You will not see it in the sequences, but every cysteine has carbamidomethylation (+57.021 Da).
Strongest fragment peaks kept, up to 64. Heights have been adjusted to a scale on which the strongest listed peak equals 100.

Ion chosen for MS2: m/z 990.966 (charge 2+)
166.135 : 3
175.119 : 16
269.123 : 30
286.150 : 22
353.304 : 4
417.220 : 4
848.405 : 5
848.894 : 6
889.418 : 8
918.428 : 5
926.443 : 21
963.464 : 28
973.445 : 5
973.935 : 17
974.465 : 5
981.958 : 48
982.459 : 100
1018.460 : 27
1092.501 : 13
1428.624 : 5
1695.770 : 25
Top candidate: ERPVATGHDEQSWAQNR
Certainty: 0.90
Competing matches: none in contention
Modifications: none
Monoisotopic mass: 1979.9198 Da
Explained intensity: 89%
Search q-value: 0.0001
Species: Pseudomonas aeruginosa
Precursor neutral mass: 1979.917 Da
Residues the ladder does not order: P3-A5, T6-D9, Q11-A14, Q15-N16
Peak assignments: 175.119: y1, 269.123: b2-17, 286.150: b2, 417.220: y3, 848.405: y15^2, 889.418: y7, 926.443: y16^2, 963.464: b9, 981.958: precursor-18^2, 982.459: precursor-17^2, 1018.460: y8, 1092.501: b10, 1428.624: y12, 1695.770: y15

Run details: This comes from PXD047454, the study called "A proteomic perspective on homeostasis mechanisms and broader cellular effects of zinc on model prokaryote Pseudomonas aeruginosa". The analysed material came from Pseudomonas aeruginosa PAO1. Experimental condition: material: cells; medium: M9 minimal medium; time: 16 h (mid-log phase). The sample was digested using trypsin. The instrument in this experiment was Q Exactive.